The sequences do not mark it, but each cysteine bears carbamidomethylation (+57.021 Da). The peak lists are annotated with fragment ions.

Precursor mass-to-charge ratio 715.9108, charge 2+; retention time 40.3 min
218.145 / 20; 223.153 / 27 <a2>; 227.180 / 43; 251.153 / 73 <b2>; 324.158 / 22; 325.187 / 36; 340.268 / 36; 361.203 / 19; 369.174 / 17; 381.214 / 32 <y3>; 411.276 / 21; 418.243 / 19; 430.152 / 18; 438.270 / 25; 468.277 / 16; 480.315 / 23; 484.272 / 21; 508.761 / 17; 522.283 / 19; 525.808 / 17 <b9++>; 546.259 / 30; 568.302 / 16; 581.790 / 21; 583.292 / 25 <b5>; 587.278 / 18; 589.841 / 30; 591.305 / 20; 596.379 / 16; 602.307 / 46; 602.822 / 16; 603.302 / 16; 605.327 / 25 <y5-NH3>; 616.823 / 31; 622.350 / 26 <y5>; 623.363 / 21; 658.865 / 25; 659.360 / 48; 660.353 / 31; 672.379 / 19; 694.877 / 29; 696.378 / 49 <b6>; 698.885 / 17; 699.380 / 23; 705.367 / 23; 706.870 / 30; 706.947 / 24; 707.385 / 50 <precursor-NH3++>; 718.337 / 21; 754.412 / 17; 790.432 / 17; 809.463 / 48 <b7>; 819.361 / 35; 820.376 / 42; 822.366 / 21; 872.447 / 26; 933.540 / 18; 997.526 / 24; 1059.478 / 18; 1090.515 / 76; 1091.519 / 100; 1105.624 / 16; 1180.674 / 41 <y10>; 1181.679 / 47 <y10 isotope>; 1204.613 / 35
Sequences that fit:
#1 HIAFNLIQLYAK - probable
Chemical formula: C69H107N17O16; Mass error: -0.8 ppm; Cleavages seen: 5 of 11; Neutral mass: 1429.807 Da; Order not shown by the fragments: H1-I2, A3-N5, Q8-L9, Y10-K12

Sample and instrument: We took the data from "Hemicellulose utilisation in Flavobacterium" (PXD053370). Taxonomy: Flavobacterium sp. F52. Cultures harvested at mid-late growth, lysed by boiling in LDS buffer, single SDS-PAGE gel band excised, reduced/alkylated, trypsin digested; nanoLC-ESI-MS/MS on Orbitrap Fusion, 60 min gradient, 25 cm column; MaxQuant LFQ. Sample conditions: material: whole cells; medium: minimal A medium with glucose. For digestion, trypsin was used. The peptides were measured on Orbitrap Fusion.